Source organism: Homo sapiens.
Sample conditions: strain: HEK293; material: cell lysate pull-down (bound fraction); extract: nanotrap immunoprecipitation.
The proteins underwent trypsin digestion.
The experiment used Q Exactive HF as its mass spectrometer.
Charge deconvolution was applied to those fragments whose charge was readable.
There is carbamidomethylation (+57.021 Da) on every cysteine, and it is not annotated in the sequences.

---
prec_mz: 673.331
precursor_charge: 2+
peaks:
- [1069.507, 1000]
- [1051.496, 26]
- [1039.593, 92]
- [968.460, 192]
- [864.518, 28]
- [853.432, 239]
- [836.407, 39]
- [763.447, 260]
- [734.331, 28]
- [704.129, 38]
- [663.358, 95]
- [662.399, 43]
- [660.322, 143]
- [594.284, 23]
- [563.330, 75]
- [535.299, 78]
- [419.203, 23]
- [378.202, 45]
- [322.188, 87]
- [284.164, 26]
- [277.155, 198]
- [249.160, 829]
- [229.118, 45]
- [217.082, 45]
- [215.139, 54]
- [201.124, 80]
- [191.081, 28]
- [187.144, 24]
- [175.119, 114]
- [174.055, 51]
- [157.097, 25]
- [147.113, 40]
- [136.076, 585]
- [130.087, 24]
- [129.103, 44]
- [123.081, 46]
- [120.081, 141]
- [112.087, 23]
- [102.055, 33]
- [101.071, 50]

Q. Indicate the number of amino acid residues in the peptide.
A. 10 residues.

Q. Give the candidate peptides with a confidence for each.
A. YITDW(kyn)QNVFR (highly likely, 90%)

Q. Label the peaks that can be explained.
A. {"imm Q": 101.071, "imm R-NH3": 112.087, "imm F": 120.081, "imm Y": 136.076, "y1": 175.119, "IT-CO internal": 187.144, "IT internal": 215.139, "TD internal": 217.082, "a2": 249.160, "b2": 277.155, "y2": 322.188, "b3": 378.202, "y4": 535.299, "y5": 663.358, "y6-NH3": 836.407, "y6": 853.432, "y7": 968.460, "y8-H2O": 1051.496, "y8": 1069.507}

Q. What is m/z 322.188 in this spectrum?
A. For m/z 322.188, the assignment is y2: the last 2 residues (FR), charge 1+.

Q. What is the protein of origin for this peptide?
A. Programmed cell death protein 6 (PDCD6, O75340), residues 91 to 100.

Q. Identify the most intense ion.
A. Peak at m/z 1069.507, assigned y8: the last 8 residues (TDWQNVFR), charge 1+.

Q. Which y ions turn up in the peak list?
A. y1, y2, y4, y5, y6, y7 and y8.